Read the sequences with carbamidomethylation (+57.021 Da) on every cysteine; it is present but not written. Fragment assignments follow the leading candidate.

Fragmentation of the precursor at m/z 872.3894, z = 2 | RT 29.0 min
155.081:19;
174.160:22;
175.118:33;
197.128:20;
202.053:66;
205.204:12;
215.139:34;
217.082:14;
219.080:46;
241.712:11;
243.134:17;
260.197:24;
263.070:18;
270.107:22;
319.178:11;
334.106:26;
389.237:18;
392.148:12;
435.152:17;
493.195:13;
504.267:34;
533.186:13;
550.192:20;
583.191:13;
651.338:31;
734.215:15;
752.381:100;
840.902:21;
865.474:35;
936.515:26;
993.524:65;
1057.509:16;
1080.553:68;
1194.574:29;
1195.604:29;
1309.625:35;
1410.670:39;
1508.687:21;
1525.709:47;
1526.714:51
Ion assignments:
ion	m/z
b2-CH4SO	155.081
IT-H2O internal	197.128
IT internal	215.139
DT internal	217.082
b2	219.080
EL internal	243.134
y2	260.197
M[+15.9949]D internal	263.070
b3-CH4SO	270.107
b3	334.106
y3	389.237
b4	435.152
TFDE internal	493.195
y4	504.267
y5	651.338
y6	752.381
y7	865.474
y8	936.515
y9	993.524
y10	1080.553
y12	1309.625
y13	1410.670
y14-NH3	1508.687
y14	1525.709
y14 13C	1526.714
Top hit: AM[+15.9949]DTDNSGAITFDELK, 99%
PTMs: oxidation on M2
Formula: C72H114N18O30S
Calculated mass: 1742.7669 Da
Bonds covered: 12 of 15
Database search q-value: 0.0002
Precursor neutral mass: 1742.764 Da
Order not shown by the fragments: A1-M2, D5-N6, L15-K16

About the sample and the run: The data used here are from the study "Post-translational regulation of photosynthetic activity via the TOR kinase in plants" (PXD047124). Derived from Nicotiana benthamiana. Recorded for this sample: material: leaf; treatment: biotin labelling; time: 2 h; extract: streptavidin enrichment of biotinylated proteins. Digestion: trypsin. Fragmentation by HCD; spectra measured on Q Exactive.